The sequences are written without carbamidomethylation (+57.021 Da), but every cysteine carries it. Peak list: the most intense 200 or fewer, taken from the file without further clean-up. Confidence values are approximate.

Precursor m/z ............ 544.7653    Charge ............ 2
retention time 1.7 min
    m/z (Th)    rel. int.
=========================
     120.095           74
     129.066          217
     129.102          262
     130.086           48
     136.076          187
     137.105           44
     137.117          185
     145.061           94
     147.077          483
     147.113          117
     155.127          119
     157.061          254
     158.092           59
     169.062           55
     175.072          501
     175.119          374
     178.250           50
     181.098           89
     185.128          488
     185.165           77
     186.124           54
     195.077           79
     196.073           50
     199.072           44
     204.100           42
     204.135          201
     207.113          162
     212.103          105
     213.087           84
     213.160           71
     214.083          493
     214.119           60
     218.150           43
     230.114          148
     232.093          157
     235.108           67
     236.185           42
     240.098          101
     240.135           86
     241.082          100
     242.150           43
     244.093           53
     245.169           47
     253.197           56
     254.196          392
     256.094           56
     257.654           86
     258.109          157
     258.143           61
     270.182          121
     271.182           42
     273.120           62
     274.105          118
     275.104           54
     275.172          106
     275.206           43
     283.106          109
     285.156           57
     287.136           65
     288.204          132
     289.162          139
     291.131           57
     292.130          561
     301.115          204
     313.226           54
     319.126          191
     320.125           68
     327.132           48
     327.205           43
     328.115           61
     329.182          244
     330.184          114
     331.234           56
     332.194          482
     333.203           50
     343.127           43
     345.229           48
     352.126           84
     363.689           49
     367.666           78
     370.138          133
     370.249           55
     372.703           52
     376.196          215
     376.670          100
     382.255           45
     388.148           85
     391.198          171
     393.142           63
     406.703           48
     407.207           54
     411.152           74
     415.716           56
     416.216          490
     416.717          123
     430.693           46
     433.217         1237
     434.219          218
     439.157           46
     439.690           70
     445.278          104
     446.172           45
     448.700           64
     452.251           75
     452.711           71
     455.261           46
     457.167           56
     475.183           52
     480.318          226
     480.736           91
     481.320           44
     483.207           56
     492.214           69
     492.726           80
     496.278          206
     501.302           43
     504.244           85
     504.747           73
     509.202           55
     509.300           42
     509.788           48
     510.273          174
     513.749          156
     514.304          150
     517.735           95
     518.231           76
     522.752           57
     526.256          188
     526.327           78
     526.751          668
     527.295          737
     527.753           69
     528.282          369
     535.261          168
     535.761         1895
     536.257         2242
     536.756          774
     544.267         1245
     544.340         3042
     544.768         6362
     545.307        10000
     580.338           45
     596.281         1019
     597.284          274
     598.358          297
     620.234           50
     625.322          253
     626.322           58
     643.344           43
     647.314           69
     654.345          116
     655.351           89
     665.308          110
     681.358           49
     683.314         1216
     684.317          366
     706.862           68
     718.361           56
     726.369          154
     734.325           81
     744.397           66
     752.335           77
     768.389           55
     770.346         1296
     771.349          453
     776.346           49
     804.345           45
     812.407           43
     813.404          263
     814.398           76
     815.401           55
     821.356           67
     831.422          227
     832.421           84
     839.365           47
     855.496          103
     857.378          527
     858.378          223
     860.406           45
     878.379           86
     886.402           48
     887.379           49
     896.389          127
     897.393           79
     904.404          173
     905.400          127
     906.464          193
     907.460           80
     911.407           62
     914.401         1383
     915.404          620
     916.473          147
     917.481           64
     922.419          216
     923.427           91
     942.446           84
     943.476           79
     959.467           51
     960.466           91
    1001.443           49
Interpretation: none found
Precursor neutral mass: 1087.516 Da

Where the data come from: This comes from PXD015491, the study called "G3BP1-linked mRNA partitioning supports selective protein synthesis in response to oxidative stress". In terms of species, the sample is from Homo sapiens. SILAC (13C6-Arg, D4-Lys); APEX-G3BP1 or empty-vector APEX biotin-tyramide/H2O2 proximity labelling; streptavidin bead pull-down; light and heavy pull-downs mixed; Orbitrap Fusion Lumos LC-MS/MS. Sample details: strain: PC-3; material: cells; extract: streptavidin pull-down of APEX-biotinylated proteins; silac mix: light empty-vector APEX control and heavy APEX-G3BP1. Enzyme used for proteolysis: trypsin. For these measurements the instrument was Orbitrap Fusion Lumos and fragmentation was done by HCD.